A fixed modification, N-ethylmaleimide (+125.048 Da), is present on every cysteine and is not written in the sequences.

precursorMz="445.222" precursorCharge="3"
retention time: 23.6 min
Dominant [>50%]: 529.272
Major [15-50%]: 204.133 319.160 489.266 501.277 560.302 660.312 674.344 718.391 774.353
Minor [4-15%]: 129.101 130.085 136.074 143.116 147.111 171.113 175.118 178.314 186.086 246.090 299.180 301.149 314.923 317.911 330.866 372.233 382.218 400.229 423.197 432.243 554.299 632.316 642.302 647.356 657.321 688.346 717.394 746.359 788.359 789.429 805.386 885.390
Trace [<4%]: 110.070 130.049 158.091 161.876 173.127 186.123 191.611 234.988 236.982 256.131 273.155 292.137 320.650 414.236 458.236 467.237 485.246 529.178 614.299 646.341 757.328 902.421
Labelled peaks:
ion	m/z
b5	529.27
y3	319.16
y5	489.27
b6	660.31
y2	204.13
b7	774.35
y6	560.30
y7	674.34
a5	501.28
b4	400.23
y7-NH3	657.32
b4-H2O	382.22
y4	432.24
GL-CO internal	143.12
b3	299.18
b9-NH3	885.39
y8-NH3	788.36
a6	632.32
y1-H2O	129.10
y3-H2O	301.15
MN internal	246.09
y1	147.11
NA internal	186.09
y8	805.39
a4	372.23
GL internal	171.11
b6-H2O	642.30
b8++	423.20
a7	746.36
y1-NH3	130.09
b5-H2O++	256.13
NA-CO internal	158.09
b9	902.42
y4-H2O	414.24
b4-H2O++	191.61
b7-NH3	757.33
y2-H2O	186.12
Peptide: RAATEMNAGLDGK, 99%
Molecular formula: C53H92N18O20S

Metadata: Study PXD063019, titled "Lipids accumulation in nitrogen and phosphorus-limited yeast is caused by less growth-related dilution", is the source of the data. Organisms in this study: Yarrowia lipolytica and Rhodotorula toruloides. Sample conditions: strain: IFO0880; material: cells; method: label-free data-dependent acquisition, Orbitrap Fusion Lumos. Enzymatic digestion was performed using trypsin. Frag. method: HCD.